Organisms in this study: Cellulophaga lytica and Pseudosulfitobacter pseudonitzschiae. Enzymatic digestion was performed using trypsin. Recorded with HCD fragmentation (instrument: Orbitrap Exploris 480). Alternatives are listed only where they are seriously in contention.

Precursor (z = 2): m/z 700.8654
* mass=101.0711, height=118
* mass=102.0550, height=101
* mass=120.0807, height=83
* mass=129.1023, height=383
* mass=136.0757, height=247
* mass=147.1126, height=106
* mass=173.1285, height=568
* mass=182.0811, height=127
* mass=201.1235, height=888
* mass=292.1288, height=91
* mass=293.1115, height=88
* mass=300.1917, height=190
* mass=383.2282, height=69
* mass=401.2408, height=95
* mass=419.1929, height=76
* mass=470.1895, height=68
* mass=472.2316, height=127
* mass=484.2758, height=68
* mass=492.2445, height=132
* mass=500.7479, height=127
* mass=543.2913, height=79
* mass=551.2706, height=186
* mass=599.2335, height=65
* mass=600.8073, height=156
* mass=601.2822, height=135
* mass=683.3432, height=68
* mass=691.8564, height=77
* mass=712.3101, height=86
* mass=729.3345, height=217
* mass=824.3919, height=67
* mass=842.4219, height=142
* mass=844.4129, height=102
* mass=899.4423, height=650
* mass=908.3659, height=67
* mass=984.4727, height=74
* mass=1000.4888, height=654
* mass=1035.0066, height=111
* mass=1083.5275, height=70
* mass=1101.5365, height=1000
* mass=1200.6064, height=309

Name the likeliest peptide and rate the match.
SLVTTGIQEGHMK
Probability correct: 0.99

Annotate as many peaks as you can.
101.07 (imm(Q)); 102.06 (imm(E)); 129.10 (y1-H2O); 147.11 (y1); 173.13 (a2); 201.12 (b2); 300.19 (b3); 383.23 (b4-H2O); 401.24 (b4); 472.23 (y4); 484.28 (b5-H2O); 500.75 (y9++); 551.27 (y10++); 600.81 (y11++); 601.28 (y5); 691.86 (p-H2O++); 712.31 (y6-NH3); 729.33 (y6); 842.42 (y7); 899.44 (y8); 1000.49 (y9); 1083.53 (y10-H2O); 1101.54 (y10); 1200.61 (y11)

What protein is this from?
3-hydroxy-3-methylglutaryl coenzyme A reductase (Celly_0794, F0RCE9, Cellulophaga lytica), residues 383 to 395.

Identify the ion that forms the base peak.
m/z 1101.5365: y10, the last 10 residues (TTGIQEGHMK), charge 1+.

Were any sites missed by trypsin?
Zero.